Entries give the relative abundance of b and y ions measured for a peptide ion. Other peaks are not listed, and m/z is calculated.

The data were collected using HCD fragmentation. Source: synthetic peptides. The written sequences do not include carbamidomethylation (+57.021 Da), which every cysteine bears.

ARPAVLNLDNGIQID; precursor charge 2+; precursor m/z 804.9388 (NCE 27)
134.045	19	y1
228.146	19	b2
247.129	32	y2
375.187	36	y3
396.235	5	b4
475.775	3	b9++
488.271	2	y4
495.304	28	b5
532.796	4	b10++
561.307	89	b11++
608.388	23	b6
617.849	37	b12++
681.878	79	b13++
722.431	15	b7
738.420	33	b14++
774.363	4	y7
835.515	22	b8
950.542	23	b9
1001.490	2	y9
1064.585	18	b10
1121.606	52	b11
1234.690	100	b12
1362.749	47	b13
1381.732	5	y13

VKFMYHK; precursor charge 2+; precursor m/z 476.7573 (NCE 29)
147.113	8	y1
228.171	12	b2
284.172	19	y2
363.176	2	y5++
375.239	5	b3
427.223	29	y6++
447.235	11	y3
578.276	14	y4
725.344	100	y5
806.402	4	b6
853.439	11	y6

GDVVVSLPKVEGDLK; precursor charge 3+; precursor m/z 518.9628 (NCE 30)
147.113	23	y1
173.056	14	b2
260.197	57	y2
272.124	46	b3
371.193	11	b4
432.245	6	y4
443.256	51	y8++
470.261	1	b5
499.798	16	y9++
543.314	37	y10++
561.288	6	y5
592.848	100	y11++
642.382	86	y12++
660.356	13	y6
691.916	16	y13++
788.451	5	y7
885.504	64	y8
998.588	2	y9
1085.620	19	y10
1123.636	2	b11
1184.688	2	y11